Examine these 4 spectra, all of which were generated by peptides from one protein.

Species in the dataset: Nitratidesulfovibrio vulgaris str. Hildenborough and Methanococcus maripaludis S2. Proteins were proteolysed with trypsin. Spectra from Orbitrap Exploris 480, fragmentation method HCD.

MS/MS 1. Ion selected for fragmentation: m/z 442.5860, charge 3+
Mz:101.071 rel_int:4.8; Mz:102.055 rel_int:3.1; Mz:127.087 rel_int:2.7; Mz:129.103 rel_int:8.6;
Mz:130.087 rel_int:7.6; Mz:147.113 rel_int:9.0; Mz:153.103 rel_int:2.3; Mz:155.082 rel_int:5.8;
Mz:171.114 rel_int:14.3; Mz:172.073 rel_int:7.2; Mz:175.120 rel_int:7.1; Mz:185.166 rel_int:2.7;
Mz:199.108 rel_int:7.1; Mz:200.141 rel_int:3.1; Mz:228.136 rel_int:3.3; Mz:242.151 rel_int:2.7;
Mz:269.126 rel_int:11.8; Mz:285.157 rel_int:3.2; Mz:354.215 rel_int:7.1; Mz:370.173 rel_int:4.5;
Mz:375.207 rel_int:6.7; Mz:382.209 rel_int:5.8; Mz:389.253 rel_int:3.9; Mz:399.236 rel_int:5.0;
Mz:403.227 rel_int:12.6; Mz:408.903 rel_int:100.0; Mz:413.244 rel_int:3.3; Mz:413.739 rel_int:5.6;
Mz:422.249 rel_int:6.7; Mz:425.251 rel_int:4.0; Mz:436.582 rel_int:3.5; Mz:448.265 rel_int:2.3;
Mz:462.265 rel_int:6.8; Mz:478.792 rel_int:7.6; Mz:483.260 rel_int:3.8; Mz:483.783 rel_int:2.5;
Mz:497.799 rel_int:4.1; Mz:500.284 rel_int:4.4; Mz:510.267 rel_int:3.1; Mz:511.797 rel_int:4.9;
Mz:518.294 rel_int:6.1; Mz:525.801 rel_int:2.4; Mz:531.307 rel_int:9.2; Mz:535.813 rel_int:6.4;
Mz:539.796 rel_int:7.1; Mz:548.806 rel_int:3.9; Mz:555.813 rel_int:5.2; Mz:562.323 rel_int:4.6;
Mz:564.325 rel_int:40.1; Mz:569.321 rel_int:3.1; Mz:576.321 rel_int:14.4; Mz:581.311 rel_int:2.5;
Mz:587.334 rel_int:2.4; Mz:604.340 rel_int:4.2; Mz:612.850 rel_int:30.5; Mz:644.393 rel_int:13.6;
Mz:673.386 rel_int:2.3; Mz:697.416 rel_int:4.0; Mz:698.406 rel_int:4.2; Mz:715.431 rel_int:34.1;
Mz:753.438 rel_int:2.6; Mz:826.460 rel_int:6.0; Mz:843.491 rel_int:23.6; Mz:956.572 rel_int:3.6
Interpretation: TPGNIQAIRPMK
Probability correct: 99%
Fragment matches: 101.071 Q immonium; 127.087 internal PG-CO; 129.103 y(1)-H2O; 130.087 y(1)-NH3; 147.113 y(1); 155.082 internal PG; 171.114 a(2); 172.073 internal GN; 199.108 b(2); 228.136 a(3); 242.151 internal IQ; 269.126 internal PGN; 285.157 internal GNI; 370.173 b(4); 375.207 y(3); 382.209 internal PGNI; 408.903 y(11)³⁺; 413.739 y(7)-NH3²⁺; 422.249 y(7)²⁺; 436.582 p-H2O³⁺; 478.792 y(8)²⁺; 483.260 b(5); 510.267 internal PGNIQ; 531.307 y(4); 535.813 y(9)²⁺; 555.813 y(10)-NH3²⁺; 564.325 y(10)²⁺; 581.311 b(11)-H2O²⁺; 604.340 y(11)-NH3²⁺; 612.850 y(11)²⁺; 644.393 y(5); 698.406 y(6)-NH3; 715.431 y(6); 826.460 y(7)-NH3; 843.491 y(7); 956.572 y(8)

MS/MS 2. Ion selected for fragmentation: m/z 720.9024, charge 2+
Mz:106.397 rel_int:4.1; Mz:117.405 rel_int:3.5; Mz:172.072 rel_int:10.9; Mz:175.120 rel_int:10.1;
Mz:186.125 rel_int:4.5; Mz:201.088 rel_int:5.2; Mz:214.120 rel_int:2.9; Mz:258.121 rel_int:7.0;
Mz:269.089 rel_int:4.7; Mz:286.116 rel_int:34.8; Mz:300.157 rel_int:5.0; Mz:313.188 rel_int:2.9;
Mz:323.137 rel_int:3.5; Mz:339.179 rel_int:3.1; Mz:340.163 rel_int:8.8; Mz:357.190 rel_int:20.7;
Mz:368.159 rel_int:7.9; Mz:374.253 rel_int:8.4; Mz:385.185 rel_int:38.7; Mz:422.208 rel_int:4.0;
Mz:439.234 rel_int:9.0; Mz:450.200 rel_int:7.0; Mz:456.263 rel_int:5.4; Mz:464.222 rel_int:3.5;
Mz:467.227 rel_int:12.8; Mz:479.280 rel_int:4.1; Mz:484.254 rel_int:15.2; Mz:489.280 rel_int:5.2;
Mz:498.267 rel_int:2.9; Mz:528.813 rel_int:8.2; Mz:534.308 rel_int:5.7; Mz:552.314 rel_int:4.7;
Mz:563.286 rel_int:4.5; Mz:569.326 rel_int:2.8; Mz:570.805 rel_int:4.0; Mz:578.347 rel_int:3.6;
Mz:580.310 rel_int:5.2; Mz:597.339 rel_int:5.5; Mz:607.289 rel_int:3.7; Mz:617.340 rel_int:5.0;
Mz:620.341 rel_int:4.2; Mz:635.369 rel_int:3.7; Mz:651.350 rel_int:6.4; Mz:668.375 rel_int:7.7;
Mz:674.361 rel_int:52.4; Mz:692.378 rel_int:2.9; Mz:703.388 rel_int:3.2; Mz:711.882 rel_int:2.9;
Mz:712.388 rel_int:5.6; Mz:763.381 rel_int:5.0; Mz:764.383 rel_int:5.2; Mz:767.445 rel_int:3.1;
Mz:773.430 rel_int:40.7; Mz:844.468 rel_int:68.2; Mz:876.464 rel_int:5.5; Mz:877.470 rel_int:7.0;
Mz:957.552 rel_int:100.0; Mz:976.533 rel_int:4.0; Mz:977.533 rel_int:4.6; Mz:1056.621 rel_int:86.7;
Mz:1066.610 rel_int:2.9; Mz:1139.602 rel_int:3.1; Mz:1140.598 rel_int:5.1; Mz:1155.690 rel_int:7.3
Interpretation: GNNVVLAVGQDAKR
Probability correct: 99%
Fragment matches: 172.072 b(2); 175.120 y(1); 186.125 internal NV-CO; 214.120 internal NV; 258.121 a(3); 269.089 b(3)-NH3; 286.116 b(3); 313.188 internal NVV; 357.190 a(4); 368.159 b(4)-NH3; 374.253 y(3); 385.185 b(4); 467.227 b(5)-NH3; 479.280 y(9)²⁺; 484.254 b(5); 489.280 y(4); 528.813 y(10)²⁺; 578.347 y(11)²⁺; 580.310 b(6)-NH3; 597.339 b(6); 617.340 y(5); 635.369 y(12)²⁺; 651.350 b(7)-NH3; 668.375 b(7); 674.361 y(6); 712.388 p-NH3²⁺; 767.445 b(8); 773.430 y(7); 844.468 y(8); 957.552 y(9); 1056.621 y(10); 1155.690 y(11)

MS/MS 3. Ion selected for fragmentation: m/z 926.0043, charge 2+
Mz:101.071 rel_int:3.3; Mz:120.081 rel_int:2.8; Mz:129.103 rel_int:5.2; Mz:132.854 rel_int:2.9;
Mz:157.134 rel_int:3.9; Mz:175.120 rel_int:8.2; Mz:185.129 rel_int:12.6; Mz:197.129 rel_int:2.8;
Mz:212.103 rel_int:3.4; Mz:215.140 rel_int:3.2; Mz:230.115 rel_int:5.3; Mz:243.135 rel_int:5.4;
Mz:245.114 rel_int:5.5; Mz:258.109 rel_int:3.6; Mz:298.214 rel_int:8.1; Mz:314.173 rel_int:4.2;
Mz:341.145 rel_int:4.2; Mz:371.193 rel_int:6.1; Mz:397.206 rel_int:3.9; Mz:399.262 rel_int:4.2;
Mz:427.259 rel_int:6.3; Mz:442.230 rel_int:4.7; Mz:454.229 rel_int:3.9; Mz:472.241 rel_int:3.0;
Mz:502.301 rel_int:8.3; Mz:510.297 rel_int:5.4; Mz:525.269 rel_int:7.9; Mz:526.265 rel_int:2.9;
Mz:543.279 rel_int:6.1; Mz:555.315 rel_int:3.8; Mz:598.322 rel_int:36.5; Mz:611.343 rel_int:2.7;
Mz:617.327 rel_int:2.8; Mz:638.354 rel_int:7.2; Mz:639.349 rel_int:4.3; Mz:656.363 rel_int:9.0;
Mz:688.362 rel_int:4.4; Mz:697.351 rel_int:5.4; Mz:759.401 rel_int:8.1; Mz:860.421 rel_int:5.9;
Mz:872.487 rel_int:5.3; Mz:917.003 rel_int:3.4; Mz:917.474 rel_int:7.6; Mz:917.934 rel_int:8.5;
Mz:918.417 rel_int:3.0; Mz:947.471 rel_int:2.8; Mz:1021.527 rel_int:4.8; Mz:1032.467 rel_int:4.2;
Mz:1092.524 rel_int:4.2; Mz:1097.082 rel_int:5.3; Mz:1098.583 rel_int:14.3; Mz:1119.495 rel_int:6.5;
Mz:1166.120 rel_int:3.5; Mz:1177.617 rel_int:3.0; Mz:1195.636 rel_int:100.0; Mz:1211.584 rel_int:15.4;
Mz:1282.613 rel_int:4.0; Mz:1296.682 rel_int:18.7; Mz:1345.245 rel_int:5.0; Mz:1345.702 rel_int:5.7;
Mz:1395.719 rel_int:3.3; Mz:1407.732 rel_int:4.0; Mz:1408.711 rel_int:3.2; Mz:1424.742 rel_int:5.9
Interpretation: IALEQTPPELAADIVDR
Probability correct: 99%
Fragment matches: 101.071 Q immonium; 157.134 a(2); 175.120 y(1); 185.129 b(2); 212.103 internal QT-H2O; 215.140 internal LE-CO; 230.115 internal QT; 243.135 internal LE; 258.109 internal EQ; 298.214 b(3); 314.173 internal ALE; 371.193 internal LEQ; 399.262 a(4); 427.259 b(4); 442.230 internal ALEQ; 472.241 internal LEQT; 502.301 y(4); 555.315 b(5); 598.322 y(11)²⁺; 617.327 y(5); 638.354 b(6)-H2O; 656.363 b(6); 688.362 y(6); 759.401 y(7); 872.487 y(8); 1098.583 y(10); 1177.617 y(11)-H2O; 1195.636 y(11); 1296.682 y(12); 1424.742 y(13)
Probably mixed in: AALPIYKEANKVVMSPSATTPALTQSGDYPMFFR (4+, m/z 926.23): 697.351 y(5); 860.421 y(6); 1032.467 y(8); 1119.495 y(9)

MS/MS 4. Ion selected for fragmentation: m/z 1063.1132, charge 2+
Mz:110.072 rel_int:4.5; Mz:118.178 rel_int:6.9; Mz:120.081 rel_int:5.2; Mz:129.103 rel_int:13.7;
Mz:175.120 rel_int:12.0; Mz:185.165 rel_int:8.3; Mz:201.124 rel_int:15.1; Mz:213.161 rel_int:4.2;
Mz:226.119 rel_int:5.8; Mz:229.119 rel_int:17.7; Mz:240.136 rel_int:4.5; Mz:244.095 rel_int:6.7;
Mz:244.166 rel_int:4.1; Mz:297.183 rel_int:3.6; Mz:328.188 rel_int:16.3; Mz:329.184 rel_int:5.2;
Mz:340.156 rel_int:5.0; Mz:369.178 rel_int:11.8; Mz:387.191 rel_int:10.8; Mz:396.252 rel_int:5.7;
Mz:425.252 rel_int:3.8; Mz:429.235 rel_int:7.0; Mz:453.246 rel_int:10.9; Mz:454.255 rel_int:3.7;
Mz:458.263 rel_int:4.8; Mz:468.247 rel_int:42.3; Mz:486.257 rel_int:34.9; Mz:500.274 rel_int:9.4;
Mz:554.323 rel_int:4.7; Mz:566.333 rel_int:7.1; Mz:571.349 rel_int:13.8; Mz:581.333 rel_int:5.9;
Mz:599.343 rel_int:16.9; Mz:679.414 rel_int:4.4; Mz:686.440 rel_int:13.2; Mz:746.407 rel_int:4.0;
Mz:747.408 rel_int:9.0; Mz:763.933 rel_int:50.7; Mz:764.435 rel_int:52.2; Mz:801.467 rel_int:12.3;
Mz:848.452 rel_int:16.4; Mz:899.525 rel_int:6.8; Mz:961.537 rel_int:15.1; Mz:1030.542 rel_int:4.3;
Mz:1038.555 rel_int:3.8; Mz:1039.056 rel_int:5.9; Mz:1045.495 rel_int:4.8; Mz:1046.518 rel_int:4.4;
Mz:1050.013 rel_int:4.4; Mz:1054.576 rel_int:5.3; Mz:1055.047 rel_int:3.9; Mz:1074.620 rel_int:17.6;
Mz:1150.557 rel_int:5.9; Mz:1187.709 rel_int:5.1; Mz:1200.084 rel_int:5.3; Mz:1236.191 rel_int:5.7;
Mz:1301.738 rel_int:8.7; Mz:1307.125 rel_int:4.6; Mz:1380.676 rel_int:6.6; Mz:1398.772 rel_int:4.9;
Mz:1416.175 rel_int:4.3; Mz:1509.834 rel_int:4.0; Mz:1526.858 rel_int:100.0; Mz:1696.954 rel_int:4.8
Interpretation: DLVTGIPQNIIITSEEVRK
Probability correct: 90%
Fragment matches: 129.103 y(1)-H2O; 185.165 internal LV-CO; 201.124 a(2); 213.161 internal LV; 226.119 internal PQ; 229.119 b(2); 328.188 b(3); 429.235 b(4); 453.246 internal IPQN; 458.263 a(5); 468.247 b(5)-H2O; 486.257 b(5); 566.333 internal PQNII; 571.349 a(6); 581.333 b(6)-H2O; 599.343 b(6); 679.414 internal PQNIII; 747.408 y(6); 763.933 y(13)²⁺; 764.435 y(13)²⁺ 13C; 848.452 y(7); 961.537 y(8); 1054.576 p-NH3²⁺; 1074.620 y(9); 1187.709 y(10); 1301.738 y(11); 1509.834 y(13)-NH3; 1526.858 y(13); 1696.954 y(15)

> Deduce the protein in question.
Cell shape-determining protein MreB (mreB-1, Q72DZ0, Nitratidesulfovibrio vulgaris).

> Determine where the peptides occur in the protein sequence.
GNNVVLAVGQDAKR (50-63), TPGNIQAIRPMK (68-79), DLVTGIPQNIIITSEEVRK (241-259), IALEQTPPELAADIVDR (274-290).

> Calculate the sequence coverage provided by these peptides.
That is 62 of 346 residues, so 18%.